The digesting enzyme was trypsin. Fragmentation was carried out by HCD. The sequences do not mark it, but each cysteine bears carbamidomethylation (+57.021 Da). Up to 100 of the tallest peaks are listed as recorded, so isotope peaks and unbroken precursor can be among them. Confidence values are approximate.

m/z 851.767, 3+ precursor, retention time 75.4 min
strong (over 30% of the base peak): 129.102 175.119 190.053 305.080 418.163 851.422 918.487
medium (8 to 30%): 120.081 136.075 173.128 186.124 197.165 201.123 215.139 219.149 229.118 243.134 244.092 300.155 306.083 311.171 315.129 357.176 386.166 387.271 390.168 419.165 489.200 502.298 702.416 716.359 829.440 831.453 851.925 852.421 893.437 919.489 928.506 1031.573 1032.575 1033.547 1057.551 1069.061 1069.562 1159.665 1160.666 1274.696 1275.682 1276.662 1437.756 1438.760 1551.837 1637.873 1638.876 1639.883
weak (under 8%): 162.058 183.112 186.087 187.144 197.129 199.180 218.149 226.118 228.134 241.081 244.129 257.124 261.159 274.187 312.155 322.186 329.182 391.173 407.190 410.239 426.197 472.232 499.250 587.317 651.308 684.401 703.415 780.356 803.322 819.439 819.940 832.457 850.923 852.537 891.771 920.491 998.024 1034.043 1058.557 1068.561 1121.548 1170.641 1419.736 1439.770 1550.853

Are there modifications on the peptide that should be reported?
Yes, this peptide carries acetylation on the N-terminus and oxidation on M1.

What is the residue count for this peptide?
Its length is 22 residues.

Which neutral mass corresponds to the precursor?
The value is 2552.279 Da, the product of (m/z − 1.00728) and 3.

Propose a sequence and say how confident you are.
  (ac)-M(ox)DLAANEISIYDKLSETVDLVR	0.99

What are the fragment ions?
- y1, 175.119
- y2, 274.187
- y3, 387.271
- y4, 502.298
- y6, 702.416
- y7, 831.453
- y8, 918.487
- y9, 1031.573
- y10, 1159.665
- y11, 1274.696
- y12, 1437.756
- y13, 1550.853
- y14, 1637.873
- y14²⁺, 819.439
- y19²⁺, 1068.561
- b1, 190.053
- b2, 305.080
- b3, 418.163
- b4, 489.200
- b7, 803.322
- y6-H2O, 684.401
- y12-H2O, 1419.736
- b2-CH4SO, 241.081
- a1, 162.058
- a3, 390.168
- internal IS-CO, 173.128
- internal IS-H2O, 183.112
- internal AN, 186.087
- internal IS, 201.123
- internal EI-CO, 215.139
- internal DL, 229.118
- internal EI, 243.134
- internal NE, 244.092
- internal DK, 244.129
- internal AAN, 257.124
- internal DLA, 300.155
- internal ANE, 315.129
- internal NEI, 357.176
- internal AANE, 386.166
- internal YDK, 407.190
- imm Y, 136.075
- b2+i, 306.083
- a3+i, 391.173
- b3+i, 419.165
- y6+i, 703.415
- y14²⁺+i, 819.940
- y7+i, 832.457
- y8+i, 919.489
- y8+2i, 920.491
- y9+i, 1032.575
- y19²⁺+i, 1069.061
- y19²⁺+2i, 1069.562
- y10+i, 1160.666
- y12+i, 1438.760
- y12+2i, 1439.770
- y14+i, 1638.876
- y14+2i, 1639.883

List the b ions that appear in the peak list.
b1, b2, b3, b4 and b7.

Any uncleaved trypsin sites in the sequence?
The sequence shows 1: after K13.